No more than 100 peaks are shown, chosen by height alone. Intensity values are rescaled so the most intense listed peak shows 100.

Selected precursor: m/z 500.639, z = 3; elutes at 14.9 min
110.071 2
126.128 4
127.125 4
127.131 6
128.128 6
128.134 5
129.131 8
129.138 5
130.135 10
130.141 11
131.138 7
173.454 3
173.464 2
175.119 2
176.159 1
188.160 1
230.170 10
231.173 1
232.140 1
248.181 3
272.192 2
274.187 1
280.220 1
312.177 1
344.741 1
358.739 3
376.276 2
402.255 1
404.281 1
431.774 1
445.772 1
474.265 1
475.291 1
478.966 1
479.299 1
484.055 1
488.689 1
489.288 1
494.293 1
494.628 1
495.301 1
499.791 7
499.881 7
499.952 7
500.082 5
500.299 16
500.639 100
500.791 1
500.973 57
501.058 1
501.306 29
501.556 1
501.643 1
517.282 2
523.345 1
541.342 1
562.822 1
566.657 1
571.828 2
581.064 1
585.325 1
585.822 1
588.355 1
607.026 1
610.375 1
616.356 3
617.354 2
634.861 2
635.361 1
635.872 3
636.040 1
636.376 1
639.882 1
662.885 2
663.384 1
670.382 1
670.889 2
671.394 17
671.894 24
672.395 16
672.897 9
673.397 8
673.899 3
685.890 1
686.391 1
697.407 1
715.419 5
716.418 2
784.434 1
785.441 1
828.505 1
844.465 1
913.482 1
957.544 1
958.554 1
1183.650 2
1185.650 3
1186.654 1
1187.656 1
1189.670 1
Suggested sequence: [+229.1629]-K[+229.1629]ESSSFK[+229.1629] (probable, 90%)
Mods: a TMT 6/10/11-plex tag on the N-terminus, a TMT 6/10/11-plex tag on K1 and a TMT 6/10/11-plex tag on K7; Elemental formula: C59[13C]12H117N12[15N]3O19; Calculated mass: 1498.8964 Da; Backbone bonds with an ion: 6 of 6; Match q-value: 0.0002; Source protein: Islet cell autoantigen 1 (ICA1, Q05084); Observed mass: 1498.895 Da
Matched peaks:
- 126.128: reporter ion
- 127.125: reporter ion
- 127.131: reporter ion
- 128.128: reporter ion
- 128.134: reporter ion
- 129.131: reporter ion
- 129.138: reporter ion
- 130.135: reporter ion
- 130.141: reporter ion
- 131.138: reporter ion
- 230.170: cleaved tag
- 231.173: cleaved tag isotope
- 358.739: b2++
- 376.276: y1
- 402.255: b3++
- 445.772: b4++
- 489.288: b5++
- 500.639: precursor+++
- 500.973: precursor+++ isotope
- 501.306: precursor+++ 2nd isotope
- 501.643: precursor+++ 3rd isotope
- 523.345: y2
- 562.822: b6++
- 610.375: y3
- 697.407: y4
- 784.434: y5
- 785.441: y5 isotope
- 913.482: y6

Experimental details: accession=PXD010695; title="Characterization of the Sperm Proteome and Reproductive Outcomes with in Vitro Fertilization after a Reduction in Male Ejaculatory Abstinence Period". Sample organism: Homo sapiens. Conditions of this sample: material: sperm from semen; clinical group: normal. Protein digestion was performed with trypsin. Note that the data were acquired on Orbitrap Fusion with HCD fragmentation.